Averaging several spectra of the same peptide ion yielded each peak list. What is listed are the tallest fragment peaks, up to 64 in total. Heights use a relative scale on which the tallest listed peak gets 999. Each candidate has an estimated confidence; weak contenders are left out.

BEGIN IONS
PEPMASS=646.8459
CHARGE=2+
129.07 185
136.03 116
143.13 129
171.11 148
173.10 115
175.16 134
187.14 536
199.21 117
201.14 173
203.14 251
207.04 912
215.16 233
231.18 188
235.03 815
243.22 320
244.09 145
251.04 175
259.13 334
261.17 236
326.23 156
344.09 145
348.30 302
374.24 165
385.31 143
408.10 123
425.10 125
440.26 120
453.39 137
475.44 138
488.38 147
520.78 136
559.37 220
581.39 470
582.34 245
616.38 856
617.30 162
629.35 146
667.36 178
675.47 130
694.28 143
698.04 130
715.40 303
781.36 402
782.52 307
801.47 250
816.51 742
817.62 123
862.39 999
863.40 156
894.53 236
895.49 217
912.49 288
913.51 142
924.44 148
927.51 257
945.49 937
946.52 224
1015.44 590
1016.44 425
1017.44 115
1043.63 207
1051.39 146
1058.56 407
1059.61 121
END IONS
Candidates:
1. SFIETVGANLNK, 99%
PTMs: none | Chemical formula: C57H93N15O19 | Monoisotopic mass: 1291.6772 Da | Bond coverage: 9 of 11 | Stretches of unproven order: S1-F2, N11-K12
Annotation:
945.49 y9
207.04 a2
616.38 y6
235.03 b2
816.51 y8
1058.56 y10
243.22 y2-H2O
715.40 y7
348.30 b3
927.51 y9-H2O
261.17 y2
946.52 y9 iso1
559.37 y5
129.07 y1-H2O
374.24 y3
617.30 y6 iso1
488.38 y4
817.62 y8 iso1
1059.61 y10 iso1

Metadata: In terms of species, the sample is from Escherichia coli. Fragmentation = HCD. The fragment scans are low resolution (about ±0.5 m/z).